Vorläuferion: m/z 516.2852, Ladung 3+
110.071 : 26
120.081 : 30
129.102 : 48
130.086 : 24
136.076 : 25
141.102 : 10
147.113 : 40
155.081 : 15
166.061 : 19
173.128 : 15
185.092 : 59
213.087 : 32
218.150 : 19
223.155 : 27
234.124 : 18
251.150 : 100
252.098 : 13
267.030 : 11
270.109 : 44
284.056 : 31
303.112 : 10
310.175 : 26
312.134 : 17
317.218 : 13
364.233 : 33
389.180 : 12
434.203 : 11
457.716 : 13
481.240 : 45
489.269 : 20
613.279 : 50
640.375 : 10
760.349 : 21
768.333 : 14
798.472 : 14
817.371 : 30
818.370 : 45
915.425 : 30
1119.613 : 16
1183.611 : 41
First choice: LHIPADM[Oxidation]ISHVVAK, good, 90%
PTMs: oxidation on M7
Mass error: +0.0 ppm
Cleavages seen: 6 of 13
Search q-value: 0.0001
Source protein: Nebulin isoform X1 (neb, A0AC58GGB3)
Position in protein: 4272-4285
Organism: Danio rerio
Observed mass: 1545.834 Da
Residues whose order the peaks leave open: L1-H2, P4-I8, S9-V11
Labelled peaks: 110.071 -> imm(H), 129.102 -> y1-H2O, 130.086 -> y1-NH3, 147.113 -> y1, 218.150 -> y2, 223.155 -> a2, 251.150 -> b2, 317.218 -> y3, 364.233 -> b3, 640.375 -> y6, 1119.613 -> y11-CH4SO, 1183.611 -> y11

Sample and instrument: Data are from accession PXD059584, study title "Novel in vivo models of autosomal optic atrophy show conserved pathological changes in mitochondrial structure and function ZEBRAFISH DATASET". Species of origin: Danio rerio. The sample: material: larval heads. Enzyme used for proteolysis: trypsin. Instrument of acquisition: Q Exactive. Processing: isotope clusters collapsed and converted to charge 1; other peaks left as measured.